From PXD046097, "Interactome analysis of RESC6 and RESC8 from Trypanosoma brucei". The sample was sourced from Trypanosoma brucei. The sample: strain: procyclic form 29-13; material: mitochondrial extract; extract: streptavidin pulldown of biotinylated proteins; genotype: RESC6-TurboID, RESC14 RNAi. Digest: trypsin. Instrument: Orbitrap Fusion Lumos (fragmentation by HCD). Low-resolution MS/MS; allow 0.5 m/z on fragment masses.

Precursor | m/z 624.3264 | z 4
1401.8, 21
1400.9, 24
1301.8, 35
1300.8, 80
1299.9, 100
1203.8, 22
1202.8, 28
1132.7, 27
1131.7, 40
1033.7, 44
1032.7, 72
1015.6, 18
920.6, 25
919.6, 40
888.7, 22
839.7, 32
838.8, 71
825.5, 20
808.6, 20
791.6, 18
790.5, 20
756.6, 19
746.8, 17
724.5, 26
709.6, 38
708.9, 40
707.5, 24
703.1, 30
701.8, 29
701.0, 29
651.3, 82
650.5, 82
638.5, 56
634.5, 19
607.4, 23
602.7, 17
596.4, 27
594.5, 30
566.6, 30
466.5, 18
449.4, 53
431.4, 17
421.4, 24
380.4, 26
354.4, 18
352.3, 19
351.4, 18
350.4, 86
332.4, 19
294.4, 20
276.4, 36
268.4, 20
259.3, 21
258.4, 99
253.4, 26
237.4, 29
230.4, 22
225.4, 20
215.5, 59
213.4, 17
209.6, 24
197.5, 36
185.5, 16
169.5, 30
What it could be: unassigned
Precursor neutral mass: 2493.276 Da